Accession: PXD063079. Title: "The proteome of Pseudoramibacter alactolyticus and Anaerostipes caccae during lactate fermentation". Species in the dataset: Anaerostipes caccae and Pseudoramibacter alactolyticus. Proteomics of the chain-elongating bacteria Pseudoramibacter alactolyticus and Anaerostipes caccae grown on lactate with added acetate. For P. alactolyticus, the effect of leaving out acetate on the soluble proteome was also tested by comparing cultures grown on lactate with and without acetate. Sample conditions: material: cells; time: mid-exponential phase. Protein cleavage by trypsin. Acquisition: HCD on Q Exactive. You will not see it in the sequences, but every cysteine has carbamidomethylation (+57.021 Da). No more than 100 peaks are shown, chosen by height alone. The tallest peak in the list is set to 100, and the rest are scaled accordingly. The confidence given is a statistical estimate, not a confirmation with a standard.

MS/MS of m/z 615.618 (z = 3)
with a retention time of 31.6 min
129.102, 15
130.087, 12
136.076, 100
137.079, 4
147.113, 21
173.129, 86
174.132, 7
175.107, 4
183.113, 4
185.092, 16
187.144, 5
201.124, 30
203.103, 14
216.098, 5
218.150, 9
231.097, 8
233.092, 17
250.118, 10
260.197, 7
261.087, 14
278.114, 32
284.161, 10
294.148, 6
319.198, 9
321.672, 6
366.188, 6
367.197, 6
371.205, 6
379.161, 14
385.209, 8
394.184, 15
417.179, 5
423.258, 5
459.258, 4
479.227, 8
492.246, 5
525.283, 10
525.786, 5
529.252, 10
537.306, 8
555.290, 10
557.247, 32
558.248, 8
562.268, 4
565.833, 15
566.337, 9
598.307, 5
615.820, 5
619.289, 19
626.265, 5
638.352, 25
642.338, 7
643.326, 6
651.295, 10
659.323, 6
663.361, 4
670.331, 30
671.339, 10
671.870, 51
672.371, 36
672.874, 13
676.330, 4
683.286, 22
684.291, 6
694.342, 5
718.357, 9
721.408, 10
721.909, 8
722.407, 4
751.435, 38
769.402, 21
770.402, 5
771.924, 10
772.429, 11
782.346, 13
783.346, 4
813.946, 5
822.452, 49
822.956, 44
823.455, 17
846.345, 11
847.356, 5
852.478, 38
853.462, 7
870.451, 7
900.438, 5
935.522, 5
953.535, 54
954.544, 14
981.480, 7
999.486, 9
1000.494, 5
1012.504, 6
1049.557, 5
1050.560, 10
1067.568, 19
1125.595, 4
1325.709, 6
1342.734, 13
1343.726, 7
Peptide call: ANAHYIVTEYGM(+15.99)ANM(+15.99)K
How sure: confident, 99%
Modifications: oxidation on M12 and oxidation on M15 | Theoretical neutral mass: 1843.8233 Da | Share of listed intensity explained: 30% | Source protein: Butyryl-CoA:acetate CoA-transferase (ANACAC_01149, B0MC58) | Position in protein: 393-408 | Organism: Anaerostipes caccae | Observed mass: 1843.832 Da | Stretches of unproven order: A1-H4, A13-N14
Fragment ions: Y immonium at 136.08, b5 at 557.25, b6 at 670.33, y6 at 683.29, b7 at 769.40, y1 at 147.11, y6-64 at 619.29, y1-18 at 129.10, b4 at 394.18, y7-64 at 782.35, y1-17 at 130.09, y7 at 846.35, b6 13C at 671.34, a5 at 529.25, b9 at 999.49, b5 13C at 558.25, y4 at 479.23, a6 at 642.34, b8 at 870.45, b9-18 at 981.48, a4 at 366.19, y6 13C at 684.29, y2 at 294.15, b7 13C at 770.40, b9 13C at 1000.49, y5 at 626.27, y7-64 13C at 783.35, Y immonium 13C at 137.08, y5-64 at 562.27